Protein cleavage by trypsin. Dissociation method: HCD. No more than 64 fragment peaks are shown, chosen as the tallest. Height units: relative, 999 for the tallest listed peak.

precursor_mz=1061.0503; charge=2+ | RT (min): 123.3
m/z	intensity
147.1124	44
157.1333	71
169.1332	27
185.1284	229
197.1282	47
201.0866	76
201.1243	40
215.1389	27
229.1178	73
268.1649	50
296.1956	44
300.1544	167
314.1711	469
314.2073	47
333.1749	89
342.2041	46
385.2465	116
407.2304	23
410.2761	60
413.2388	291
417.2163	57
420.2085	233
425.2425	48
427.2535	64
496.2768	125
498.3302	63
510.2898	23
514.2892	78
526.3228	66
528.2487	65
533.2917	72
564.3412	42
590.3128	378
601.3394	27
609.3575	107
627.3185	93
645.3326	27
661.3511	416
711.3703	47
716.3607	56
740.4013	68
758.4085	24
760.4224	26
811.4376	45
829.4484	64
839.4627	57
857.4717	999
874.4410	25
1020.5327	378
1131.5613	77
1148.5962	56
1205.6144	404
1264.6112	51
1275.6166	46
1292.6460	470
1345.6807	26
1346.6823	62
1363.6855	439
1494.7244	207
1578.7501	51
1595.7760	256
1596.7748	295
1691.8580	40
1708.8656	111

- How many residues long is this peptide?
  Peptide length = 21 residues.

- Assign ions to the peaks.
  [(857.4717, "y9"), (1292.6460, "y13"), (314.1711, "b3"), (1363.6855, "y14"), (661.3511, "y7"), (1205.6144, "y12"), (1020.5327, "y10"), (590.3128, "y6"), (1596.7748, "y16 M+1"), (413.2388, "b4"), (1595.7760, "y16"), (420.2085, "y4"), (185.1284, "b2"), (1494.7244, "y15"), (300.1544, "int AEV"), (385.2465, "a4"), (1708.8656, "y17"), (609.3575, "b6-H2O"), (333.1749, "y3"), (1131.5613, "y11-NH3"), (201.0866, "int AE"), (229.1178, "int EV"), (533.2917, "y5"), (157.1333, "a2"), (740.4013, "b7-H2O"), (526.3228, "b5"), (829.4484, "b8"), (498.3302, "a5"), (839.4627, "y9-H2O"), (417.2163, "int LTMA"), (1148.5962, "y11"), (1578.7501, "y16-NH3"), (1264.6112, "b12"), (268.1649, "int PVA"), (197.1282, "int PV"), (314.2073, "int VLT"), (1275.6166, "y13-NH3"), (342.2041, "int EVL"), (811.4376, "b8-H2O"), (296.1956, "int VLT-H2O"), (147.1124, "y1"), (201.1243, "int LS"), (169.1332, "int PV-CO"), (215.1389, "int LT"), (760.4224, "y8"), (1345.6807, "y14-H2O"), (758.4085, "b7")]

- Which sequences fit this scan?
  LAEVLTMASGQYPVAGLSGEK
Certainty: very strong

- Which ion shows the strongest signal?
  Ion: y9. m/z: 857.4717. Corresponds to the last 9 residues (PVAGLSGEK), charge 1+.

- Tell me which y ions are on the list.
  y1, y3, y4, y5, y6, y7, y8, y9, y10, y11, y12, y13, y14, y15, y16 and y17.

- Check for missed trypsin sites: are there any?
  None were missed.